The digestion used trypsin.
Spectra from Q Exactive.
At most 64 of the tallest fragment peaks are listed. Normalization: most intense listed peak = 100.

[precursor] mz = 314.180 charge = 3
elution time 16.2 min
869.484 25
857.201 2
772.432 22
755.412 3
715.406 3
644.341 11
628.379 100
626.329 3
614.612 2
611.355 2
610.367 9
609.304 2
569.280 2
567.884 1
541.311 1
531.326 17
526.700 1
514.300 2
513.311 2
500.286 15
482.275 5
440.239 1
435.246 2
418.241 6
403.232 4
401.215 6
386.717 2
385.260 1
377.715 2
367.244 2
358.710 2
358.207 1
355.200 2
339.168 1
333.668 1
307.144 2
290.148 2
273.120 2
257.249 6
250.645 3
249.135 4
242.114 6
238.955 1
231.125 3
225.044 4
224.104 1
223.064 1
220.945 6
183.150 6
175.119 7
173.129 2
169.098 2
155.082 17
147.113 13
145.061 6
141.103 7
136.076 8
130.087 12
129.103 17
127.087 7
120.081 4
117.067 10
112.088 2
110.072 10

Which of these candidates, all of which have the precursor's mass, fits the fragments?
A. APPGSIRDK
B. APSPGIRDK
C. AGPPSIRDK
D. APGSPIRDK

D. b and y ions that find a matching peak: 8 for A, 8 for B, 7 for C and 11 for D.

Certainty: 99%
Peaks accounted for: 628.379 [y5]; 869.484 [y8]; 772.432 [y7]; 531.326 [y4]; 155.082 [int(PG)]; 129.103 [y1-H2O]; 147.113 [y1]; 130.087 [y1-NH3]; 117.067 [int(GS-CO)]; 610.367 [y5-H2O]; 141.103 [a2]; 127.087 [int(PG-CO)]; 242.114 [int(PGS)]; 401.215 [y3-NH3]; 418.241 [y3]; 145.061 [int(GS)]; 482.275 [int(PIRD)]; 755.412 [y7-NH3]; 715.406 [y6]; 377.715 [y7-H2O²⁺]; 386.717 [y7²⁺]; 514.300 [y4-NH3]; 355.200 [int(GSPI)]; 611.355 [y5-NH3]; 169.098 [b2]; 513.311 [y4-H2O]; 367.244 [int(PIR)]; 435.246 [y8²⁺]; 112.088 [imm R-NH3]; 358.207 [y6²⁺]; 224.104 [int(PGS-H2O)]; 339.168 [int(PGSP)]